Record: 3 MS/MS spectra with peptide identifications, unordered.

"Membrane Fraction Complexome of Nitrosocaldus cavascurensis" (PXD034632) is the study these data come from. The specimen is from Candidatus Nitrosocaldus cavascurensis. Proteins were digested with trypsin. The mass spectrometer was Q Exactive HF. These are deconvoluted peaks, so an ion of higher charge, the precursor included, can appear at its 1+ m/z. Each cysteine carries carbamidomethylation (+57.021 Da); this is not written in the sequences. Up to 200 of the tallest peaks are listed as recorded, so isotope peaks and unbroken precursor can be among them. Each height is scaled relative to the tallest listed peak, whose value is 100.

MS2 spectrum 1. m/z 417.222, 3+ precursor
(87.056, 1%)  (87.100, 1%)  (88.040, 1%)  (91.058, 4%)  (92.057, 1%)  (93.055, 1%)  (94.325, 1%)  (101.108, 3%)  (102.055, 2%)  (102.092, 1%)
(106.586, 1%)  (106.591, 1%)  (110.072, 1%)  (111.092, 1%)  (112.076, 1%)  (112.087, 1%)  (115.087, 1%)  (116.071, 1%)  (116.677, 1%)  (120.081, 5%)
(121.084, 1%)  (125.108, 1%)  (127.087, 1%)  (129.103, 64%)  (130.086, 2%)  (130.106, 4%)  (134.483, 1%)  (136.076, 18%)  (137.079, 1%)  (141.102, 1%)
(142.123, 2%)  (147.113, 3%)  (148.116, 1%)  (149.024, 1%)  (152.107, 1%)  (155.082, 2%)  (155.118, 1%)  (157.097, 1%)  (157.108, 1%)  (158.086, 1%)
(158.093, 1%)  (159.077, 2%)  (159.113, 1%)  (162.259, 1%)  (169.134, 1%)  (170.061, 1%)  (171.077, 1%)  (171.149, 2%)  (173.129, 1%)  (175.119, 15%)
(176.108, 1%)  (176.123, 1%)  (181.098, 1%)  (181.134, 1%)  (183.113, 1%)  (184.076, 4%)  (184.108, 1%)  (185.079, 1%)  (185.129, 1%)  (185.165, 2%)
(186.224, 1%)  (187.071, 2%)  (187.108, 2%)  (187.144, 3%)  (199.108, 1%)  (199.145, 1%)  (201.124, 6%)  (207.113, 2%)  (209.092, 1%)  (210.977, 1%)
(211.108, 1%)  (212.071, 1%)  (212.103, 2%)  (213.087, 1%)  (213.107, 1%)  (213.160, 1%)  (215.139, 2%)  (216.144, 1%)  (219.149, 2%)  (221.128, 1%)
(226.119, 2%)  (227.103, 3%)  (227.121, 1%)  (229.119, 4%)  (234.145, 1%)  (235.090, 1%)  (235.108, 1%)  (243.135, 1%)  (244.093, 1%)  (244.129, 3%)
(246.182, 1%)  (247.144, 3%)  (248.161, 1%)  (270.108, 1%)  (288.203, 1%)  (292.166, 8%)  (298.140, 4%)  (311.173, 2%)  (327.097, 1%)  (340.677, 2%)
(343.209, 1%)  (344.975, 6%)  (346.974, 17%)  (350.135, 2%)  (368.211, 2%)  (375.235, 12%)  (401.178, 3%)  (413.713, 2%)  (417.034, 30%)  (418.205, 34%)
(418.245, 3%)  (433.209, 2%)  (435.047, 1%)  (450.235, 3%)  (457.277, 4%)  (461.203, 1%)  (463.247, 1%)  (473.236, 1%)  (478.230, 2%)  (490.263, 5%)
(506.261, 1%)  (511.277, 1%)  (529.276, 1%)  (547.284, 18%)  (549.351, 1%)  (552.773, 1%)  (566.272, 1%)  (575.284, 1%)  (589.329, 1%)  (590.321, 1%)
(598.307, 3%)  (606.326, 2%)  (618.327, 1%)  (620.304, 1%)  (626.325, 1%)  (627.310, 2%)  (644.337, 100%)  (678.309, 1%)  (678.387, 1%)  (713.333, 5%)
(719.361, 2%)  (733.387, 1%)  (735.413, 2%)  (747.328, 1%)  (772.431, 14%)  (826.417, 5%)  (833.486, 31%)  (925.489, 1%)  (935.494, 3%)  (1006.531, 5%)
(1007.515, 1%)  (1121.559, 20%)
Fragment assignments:
175.119  y1
288.203  y2
375.235  y3
490.263  y4
547.284  y5
644.337  y6
772.431  y7
935.494  y8
1006.531  y9
1121.559  y10
244.129  b2
158.086  b3++
478.230  b4
606.326  b5
157.108  y1-H2O
158.093  y1-NH3
473.236  y4-NH3
529.276  y5-H2O
626.325  y6-H2O
627.310  y6-NH3
552.773  y10-NH3++
226.119  b2-H2O
227.103  b2-NH3
298.140  b3-NH3
461.203  b4-NH3
101.108  a1
450.235  a4
127.087  internal PG-CO
155.082  internal PG
159.077  internal DA-CO
173.129  internal SI-CO
183.113  internal SI-H2O
187.071  internal DA
201.124  internal SI
207.113  internal AY-CO
235.108  internal AY
270.108  internal PGD
292.166  internal YK
350.135  internal DAY
88.040  imm. D
112.087  imm. R-NH3
136.076  imm. Y
137.079  imm. Y isotope
176.123  y1 isotope
227.121  b2-H2O isotope
Likeliest peptide: KDAYKPGDSIR (prob. 0.99)
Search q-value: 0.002; Protein: Putative Surface associated S-layer protein (NCAV_0187, A0A2K5AP30); Residues: 1009-1019; Termini: one end was not made by the enzyme; Order not shown by the fragments: none

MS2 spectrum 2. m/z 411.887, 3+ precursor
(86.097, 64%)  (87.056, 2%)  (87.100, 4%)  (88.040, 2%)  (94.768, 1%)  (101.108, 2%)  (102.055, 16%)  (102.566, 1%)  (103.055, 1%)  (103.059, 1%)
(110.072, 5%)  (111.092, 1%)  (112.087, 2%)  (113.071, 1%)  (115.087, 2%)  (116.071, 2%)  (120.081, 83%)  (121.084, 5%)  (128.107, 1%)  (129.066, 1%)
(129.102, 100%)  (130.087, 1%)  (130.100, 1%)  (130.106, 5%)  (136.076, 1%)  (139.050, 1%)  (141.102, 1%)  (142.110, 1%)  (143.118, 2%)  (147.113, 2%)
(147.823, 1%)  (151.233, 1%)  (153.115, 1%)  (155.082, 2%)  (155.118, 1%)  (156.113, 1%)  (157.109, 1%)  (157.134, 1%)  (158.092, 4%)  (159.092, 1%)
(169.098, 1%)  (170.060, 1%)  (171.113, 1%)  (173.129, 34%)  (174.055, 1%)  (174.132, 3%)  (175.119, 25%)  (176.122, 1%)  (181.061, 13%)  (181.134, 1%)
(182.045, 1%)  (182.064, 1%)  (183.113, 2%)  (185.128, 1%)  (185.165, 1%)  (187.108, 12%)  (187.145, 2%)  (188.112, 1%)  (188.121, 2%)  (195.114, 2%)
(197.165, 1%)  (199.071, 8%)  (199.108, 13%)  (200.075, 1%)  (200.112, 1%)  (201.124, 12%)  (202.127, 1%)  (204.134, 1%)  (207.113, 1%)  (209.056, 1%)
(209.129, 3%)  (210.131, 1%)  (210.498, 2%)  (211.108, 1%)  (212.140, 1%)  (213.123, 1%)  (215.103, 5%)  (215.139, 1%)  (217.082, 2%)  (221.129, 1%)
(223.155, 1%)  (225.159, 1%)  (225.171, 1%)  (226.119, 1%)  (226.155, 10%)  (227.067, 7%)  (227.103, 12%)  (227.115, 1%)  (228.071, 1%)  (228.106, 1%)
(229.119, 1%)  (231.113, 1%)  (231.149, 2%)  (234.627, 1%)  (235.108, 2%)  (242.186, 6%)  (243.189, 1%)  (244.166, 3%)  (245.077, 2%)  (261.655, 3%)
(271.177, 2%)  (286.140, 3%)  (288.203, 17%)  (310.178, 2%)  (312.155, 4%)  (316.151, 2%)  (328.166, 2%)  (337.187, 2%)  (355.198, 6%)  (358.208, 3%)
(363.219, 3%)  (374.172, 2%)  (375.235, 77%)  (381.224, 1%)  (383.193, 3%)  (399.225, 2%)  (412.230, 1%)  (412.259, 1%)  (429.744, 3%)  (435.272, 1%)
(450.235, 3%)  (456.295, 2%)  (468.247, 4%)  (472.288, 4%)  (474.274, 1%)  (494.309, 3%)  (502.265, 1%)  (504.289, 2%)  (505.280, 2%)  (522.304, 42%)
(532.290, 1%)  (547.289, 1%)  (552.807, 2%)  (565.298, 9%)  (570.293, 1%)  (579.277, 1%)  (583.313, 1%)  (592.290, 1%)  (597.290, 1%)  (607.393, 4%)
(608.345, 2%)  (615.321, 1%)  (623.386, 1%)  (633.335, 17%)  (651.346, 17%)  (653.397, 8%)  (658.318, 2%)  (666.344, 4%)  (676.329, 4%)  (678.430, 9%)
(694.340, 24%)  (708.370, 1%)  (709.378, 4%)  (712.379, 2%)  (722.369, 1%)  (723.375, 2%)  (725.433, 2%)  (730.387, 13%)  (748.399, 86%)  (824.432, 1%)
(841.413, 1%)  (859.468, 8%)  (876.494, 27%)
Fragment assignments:
175.119  y1
288.203  y2
375.235  y3
188.121  y3++
522.304  y4
261.655  y4++
651.346  y5
748.399  y6
876.494  y7
552.807  y9++
245.077  b2
583.313  b5
157.109  y1-H2O
158.092  y1-NH3
271.177  y2-NH3
358.208  y3-NH3
504.289  y4-H2O
505.280  y4-NH3
633.335  y5-H2O
730.387  y6-H2O
859.468  y7-NH3
429.744  y7-H2O++
227.067  b2-H2O
468.247  b4-H2O
234.627  b4-H2O++
565.298  b5-H2O
694.340  b6-H2O
841.413  b7-H2O
102.055  a1
217.082  a2
173.129  internal SI-CO
183.113  internal SI-H2O
199.108  internal PE-CO
201.124  internal SI
207.113  internal FS-CO
226.155  internal KP
227.103  internal PE
229.119  internal DI
235.108  internal FS
242.186  internal IK
337.187  internal KPE-H2O
355.198  internal KPE
374.172  internal PEF
502.265  internal KPEF
86.097  imm. L/I
88.040  imm. D
101.108  imm. K
112.087  imm. R-NH3
120.081  imm. F
87.100  imm. L/I isotope
103.059  a1 isotope
121.084  imm. F isotope
174.132  internal SI-CO isotope
176.122  y1 isotope
200.112  internal PE-CO isotope
202.127  internal SI isotope
228.071  b2-H2O isotope
228.106  internal PE isotope
243.189  internal IK isotope
Likeliest peptide: EDIKPEFSIR (prob. 0.99)
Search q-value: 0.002; Protein: YNCE-like beta-propeller domain-containing protein (NCAV_0415, A0A2K5APS5); Residues: 443-452; Termini: one end was not made by the enzyme; Order not shown by the fragments: none

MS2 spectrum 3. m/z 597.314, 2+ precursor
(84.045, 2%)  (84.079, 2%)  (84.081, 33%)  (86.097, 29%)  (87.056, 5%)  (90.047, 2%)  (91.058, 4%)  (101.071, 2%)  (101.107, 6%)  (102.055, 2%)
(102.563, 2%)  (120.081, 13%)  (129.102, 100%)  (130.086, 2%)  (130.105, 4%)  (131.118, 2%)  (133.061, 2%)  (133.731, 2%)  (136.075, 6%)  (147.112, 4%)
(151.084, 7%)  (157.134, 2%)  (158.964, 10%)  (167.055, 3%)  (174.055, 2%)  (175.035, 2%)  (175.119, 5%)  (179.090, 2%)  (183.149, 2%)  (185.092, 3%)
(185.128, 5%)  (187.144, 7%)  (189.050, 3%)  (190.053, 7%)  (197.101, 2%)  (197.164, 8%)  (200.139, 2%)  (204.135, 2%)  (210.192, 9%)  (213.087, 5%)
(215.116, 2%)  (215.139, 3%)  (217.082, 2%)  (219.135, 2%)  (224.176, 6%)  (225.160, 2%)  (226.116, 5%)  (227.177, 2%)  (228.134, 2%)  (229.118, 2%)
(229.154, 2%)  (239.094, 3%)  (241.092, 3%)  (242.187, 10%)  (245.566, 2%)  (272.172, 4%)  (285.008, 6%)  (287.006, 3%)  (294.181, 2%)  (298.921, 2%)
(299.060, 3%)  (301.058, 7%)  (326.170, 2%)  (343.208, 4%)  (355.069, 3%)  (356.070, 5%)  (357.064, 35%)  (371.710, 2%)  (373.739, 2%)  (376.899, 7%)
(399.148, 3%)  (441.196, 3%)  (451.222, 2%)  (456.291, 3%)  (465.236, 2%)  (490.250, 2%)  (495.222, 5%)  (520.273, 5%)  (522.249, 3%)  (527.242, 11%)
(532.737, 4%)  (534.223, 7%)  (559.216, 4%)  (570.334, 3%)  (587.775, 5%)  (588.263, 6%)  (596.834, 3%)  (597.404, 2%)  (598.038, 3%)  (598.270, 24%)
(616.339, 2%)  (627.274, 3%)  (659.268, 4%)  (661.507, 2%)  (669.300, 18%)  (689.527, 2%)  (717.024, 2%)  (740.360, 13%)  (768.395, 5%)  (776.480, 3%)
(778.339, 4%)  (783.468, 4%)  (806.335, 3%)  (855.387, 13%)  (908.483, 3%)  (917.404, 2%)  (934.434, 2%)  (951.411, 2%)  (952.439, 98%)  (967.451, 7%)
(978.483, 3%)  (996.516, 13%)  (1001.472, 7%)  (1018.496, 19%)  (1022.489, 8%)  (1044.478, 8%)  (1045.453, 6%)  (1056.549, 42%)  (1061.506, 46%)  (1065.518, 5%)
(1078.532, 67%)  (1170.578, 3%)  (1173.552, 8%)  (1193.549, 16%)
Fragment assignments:
147.112  y1
294.181  y2
627.274  y4
740.360  y5
855.387  y6
952.439  y7
1065.518  y8
242.187  b2
129.102  y1-H2O
130.086  y1-NH3
495.222  y3-NH3
934.434  y7-H2O
224.176  b2-H2O
225.160  b2-NH3
101.107  a1
326.170  internal LPD
441.196  internal PDLD
659.268  internal PDLDW[Dioxidation]
806.335  internal PDLDW[Dioxidation]F
84.081  imm. K-NH3
86.097  imm. L/I
120.081  imm. F
130.105  y1-H2O isotope
Likeliest peptide: KLPDLDW[Dioxidation]FK (prob. 0.85)
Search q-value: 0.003; Protein: Uncharacterized protein (NCAV_1336, A0A2K5AS89); Residues: 1008-1016; Order not shown by the fragments: D6-W7